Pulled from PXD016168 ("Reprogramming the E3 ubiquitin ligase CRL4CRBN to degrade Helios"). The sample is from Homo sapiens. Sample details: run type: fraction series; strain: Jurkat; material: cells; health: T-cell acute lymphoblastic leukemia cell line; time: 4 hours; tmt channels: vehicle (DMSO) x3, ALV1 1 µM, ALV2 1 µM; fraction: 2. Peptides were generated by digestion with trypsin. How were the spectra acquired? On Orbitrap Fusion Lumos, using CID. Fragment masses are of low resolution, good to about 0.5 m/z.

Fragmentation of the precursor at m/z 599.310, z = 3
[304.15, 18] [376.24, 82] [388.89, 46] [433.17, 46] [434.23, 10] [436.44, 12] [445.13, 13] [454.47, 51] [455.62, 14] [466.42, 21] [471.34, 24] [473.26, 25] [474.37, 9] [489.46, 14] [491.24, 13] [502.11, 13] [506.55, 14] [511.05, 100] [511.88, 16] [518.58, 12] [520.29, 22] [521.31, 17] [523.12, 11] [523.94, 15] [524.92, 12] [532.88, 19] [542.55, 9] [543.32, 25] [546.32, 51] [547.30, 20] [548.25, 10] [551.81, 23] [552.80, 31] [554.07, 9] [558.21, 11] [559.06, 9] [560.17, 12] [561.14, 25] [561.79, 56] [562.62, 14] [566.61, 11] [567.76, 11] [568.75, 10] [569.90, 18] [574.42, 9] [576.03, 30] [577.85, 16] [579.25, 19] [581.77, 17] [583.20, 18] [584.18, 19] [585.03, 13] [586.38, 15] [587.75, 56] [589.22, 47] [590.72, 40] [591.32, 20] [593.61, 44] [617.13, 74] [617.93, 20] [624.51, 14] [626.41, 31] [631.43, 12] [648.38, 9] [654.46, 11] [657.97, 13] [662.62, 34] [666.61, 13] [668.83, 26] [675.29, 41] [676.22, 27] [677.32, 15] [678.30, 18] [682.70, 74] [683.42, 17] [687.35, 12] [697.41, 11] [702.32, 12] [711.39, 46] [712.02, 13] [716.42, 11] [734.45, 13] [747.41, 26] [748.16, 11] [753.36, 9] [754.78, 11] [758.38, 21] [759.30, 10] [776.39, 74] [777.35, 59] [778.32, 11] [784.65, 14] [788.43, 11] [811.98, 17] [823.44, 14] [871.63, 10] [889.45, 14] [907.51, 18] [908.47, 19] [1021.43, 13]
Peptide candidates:
1. [+229.1629]-SC[+57.0215]SIVMLTELEER: 99%
Theoretical neutral mass: 1794.9059 Da
Share of listed intensity explained: 30%
Bonds covered: 6 of 12
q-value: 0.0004
Taxon: Homo sapiens
Labelled peaks:
511.05  b7^2+ or y8^2+
776.39  y6 or b5
682.70  b10^2+
561.79  b8^2+
546.32  y4
454.47  b6^2+
388.89  y6^2+
433.17  y3
593.61  p-H2O^3+
675.29  y5
758.38  b5-H2O or y6-H2O
547.30  y4 iso1
907.51  b6
304.15  y2
889.45  y7
434.23  y3 iso1